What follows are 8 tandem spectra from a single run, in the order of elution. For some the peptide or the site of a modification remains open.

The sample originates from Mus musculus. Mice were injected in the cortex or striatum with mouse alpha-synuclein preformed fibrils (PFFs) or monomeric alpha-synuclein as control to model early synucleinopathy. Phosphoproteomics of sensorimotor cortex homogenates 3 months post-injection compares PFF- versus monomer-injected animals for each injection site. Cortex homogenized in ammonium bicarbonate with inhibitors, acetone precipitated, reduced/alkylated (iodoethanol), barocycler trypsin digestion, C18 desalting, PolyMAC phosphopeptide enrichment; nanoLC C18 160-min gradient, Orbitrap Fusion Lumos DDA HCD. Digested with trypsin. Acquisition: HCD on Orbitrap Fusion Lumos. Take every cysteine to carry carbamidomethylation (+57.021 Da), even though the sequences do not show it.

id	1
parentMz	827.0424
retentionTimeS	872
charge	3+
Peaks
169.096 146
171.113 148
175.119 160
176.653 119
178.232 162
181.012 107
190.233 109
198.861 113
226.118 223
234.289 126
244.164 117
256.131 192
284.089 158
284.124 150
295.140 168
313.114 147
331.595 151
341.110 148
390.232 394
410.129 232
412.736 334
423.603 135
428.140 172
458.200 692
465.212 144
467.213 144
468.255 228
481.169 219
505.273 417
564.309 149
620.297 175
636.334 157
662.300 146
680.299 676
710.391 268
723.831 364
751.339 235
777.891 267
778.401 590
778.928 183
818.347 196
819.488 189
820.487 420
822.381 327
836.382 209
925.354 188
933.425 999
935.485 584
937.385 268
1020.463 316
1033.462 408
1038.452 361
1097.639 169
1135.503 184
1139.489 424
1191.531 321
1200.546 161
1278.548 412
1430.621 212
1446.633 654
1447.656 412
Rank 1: KLAAGAES[Phospho]PQPASGNSPSEDDRSK
How sure: 90%
Source protein: Protein kinase C epsilon type (Prkce, P16054)
Fragment assignments:
mz,ion
256.131,int PAS
467.213,y8++
468.255,b10-H3PO4++
505.273,y4
620.297,y5
710.391,b8-H3PO4
723.831,y14++
822.381,b17++
836.382,y7
933.425,y8
935.485,b10-H3PO4
1020.463,y9
1033.462,b10
1191.531,y11
1278.548,y12
1446.633,y14

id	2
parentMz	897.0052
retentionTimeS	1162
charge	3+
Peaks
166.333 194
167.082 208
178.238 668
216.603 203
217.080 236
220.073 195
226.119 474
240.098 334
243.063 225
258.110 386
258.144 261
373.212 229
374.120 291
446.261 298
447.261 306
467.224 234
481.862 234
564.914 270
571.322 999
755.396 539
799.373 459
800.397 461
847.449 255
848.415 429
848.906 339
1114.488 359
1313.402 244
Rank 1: RPSTAIEEDDEDS[Phospho]PSECHT[Phospho]PEK
How sure: 35%
Not ruled out: RPSTAIEEDDEDSPS[Phospho]ECHT[Phospho]PEK (prob. 10%); RPSTAIEEDDEDS[Phospho]PS[Phospho]ECHTPEK (prob. 10%)
The site of the modification is ambiguous.
Fragment assignments, assuming the first:
mz,ion
258.144,y2-H2O
373.212,y3
755.396,b7
1114.488,b10
1313.402,y10-H2O

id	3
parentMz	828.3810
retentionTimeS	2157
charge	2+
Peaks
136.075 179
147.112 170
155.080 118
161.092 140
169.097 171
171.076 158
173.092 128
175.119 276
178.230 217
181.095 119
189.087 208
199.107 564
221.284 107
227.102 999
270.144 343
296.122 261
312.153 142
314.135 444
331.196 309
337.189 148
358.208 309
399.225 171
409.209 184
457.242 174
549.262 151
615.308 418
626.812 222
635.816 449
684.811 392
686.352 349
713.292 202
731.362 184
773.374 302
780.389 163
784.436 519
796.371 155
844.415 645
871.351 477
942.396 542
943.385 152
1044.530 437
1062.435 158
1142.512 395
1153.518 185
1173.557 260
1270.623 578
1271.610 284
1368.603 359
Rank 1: TSVPESIASAGTGS[Phospho]PSK
How sure: 95%
Source protein: LIM and calponin homology domains-containing protein 1 (Limch1, Q3UH68)
Fragment assignments:
mz,ion
147.112,y1
161.092,a2
171.076,b2-H2O
189.087,b2
199.107,int PE-CO
227.102,int PE
270.144,b3-H2O
296.122,int PES-H2O
314.135,int PES
331.196,y3
457.242,y5-H3PO4
615.308,y7-H3PO4
635.816,y14-H3PO4++
684.811,y14++
686.352,y8-H3PO4
713.292,y7
773.374,y9-H3PO4
844.415,y10-H3PO4
871.351,y9
942.396,y10
1044.530,y12-H3PO4
1142.512,y12
1173.557,y13-H3PO4
1270.623,y14-H3PO4
1368.603,y14

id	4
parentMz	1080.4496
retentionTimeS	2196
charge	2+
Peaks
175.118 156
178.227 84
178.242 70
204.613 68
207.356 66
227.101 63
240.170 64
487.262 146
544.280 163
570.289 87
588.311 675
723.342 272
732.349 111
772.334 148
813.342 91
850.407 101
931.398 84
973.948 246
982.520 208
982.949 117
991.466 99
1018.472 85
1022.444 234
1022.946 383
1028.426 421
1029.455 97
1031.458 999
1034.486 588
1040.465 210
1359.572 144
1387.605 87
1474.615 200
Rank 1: DSGLEDGRES[Phospho]PSFDTPSQR
How sure: 90%
Source protein: Sodium-driven chloride bicarbonate exchanger (Slc4a10, Q5DTL9)
Fragment assignments:
mz,ion
175.118,y1
487.262,y4
570.289,y5-H2O
588.311,y5
723.342,y13-H3PO4++
772.334,y13++
813.342,b8-NH3
850.407,y7
973.948,y18-H3PO4++
1022.946,y18++
1028.426,b10-H3PO4
1031.458,precursor-H3PO4++
1034.486,y9
1359.572,b13-H3PO4
1474.615,b14-H3PO4

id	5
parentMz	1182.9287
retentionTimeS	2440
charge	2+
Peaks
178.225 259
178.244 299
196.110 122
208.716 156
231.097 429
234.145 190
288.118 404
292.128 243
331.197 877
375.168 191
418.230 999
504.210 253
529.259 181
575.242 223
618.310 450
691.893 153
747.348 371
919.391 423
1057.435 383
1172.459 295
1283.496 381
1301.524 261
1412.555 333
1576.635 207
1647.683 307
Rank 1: TEGYAAFQEDS[Phospho]S[Phospho]GDEAESPSK
How sure: 90%
Source protein: RalA-binding protein 1 (Ralbp1, Q62172)
Fragment assignments:
mz,ion
231.097,b2
234.145,y2
288.118,b3
292.128,int GYA
331.197,y3
418.230,y4
504.210,b5-H2O
529.259,y5-H2O
575.242,b6-H2O
618.310,y6
747.348,y7
919.391,y9

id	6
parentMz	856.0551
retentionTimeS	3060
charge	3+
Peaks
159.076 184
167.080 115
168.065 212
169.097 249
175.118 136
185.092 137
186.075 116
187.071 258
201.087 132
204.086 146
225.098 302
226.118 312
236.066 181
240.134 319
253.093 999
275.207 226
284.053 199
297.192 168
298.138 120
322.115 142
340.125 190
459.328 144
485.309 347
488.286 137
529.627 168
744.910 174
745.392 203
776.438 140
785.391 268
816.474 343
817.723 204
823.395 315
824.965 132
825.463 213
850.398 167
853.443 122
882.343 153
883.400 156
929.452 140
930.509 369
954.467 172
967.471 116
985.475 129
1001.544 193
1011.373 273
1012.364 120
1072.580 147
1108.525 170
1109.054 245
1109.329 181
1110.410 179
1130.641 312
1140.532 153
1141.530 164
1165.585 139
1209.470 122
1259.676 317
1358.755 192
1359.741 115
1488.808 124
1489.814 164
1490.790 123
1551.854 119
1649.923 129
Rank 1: DHSSQS[Phospho]EEEVVEGEKEVEALKK
How sure: 40%
Not ruled out: DHSS[Phospho]QSEEEVVEGEKEVEALKK (prob. 40%); DHS[Phospho]SQSEEEVVEGEKEVEALKK (prob. 10%)
The site of the modification is ambiguous.
Source protein: BCL2/adenovirus E1B 19 kDa protein-interacting protein 3-like (Bnip3l, Q9Z2F7)
Fragment assignments, assuming the first:
mz,ion
225.098,a2
253.093,b2
275.207,y2
322.115,b3-H2O
340.125,b3
459.328,y4
816.474,y7
823.395,precursor-H3PO4+++
1011.373,b9-H3PO4
1130.641,y10
1259.676,y11
1358.755,y12

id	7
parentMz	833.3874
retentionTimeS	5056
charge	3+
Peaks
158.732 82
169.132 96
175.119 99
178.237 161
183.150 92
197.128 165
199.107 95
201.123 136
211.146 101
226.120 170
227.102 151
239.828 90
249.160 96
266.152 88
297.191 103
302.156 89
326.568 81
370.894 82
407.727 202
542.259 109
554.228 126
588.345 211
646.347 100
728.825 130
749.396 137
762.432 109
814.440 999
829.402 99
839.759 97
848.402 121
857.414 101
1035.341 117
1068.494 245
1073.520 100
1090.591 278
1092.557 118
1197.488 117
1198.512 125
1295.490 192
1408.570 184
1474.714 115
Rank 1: HS[Phospho]SATESADSIEIYIPEAQTRL
How sure: 15%
Not ruled out: HSSATES[Phospho]ADSIEIYIPEAQTRL (prob. 15%); HSS[Phospho]ATESADSIEIYIPEAQTRL (prob. 10%); HSSAT[Phospho]ESADSIEIYIPEAQTRL (prob. 10%)
The site of the modification is ambiguous.
Fragment assignments, assuming the first:
mz,ion
407.727,y7++
588.345,y5
814.440,y7
1035.341,b10-H2O
1090.591,y9
1197.488,b12-H3PO4
1295.490,b12
1408.570,b13

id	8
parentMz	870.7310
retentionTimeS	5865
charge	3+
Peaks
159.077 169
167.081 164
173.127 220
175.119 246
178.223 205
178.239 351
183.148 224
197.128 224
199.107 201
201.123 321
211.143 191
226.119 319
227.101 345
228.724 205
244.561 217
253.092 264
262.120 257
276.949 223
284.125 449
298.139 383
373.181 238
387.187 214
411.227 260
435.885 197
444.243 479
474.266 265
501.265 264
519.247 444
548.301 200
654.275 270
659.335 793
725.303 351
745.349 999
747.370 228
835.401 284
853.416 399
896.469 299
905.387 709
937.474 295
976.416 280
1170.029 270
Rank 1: EQS[Phospho]PLLHLDLFNFACPEAEGSR
How sure: 60%
Fragment assignments:
mz,ion
175.119,y1
298.139,int PEA
373.181,y7++
519.247,y5
745.349,y7
853.416,b14++
905.387,y8
976.416,y9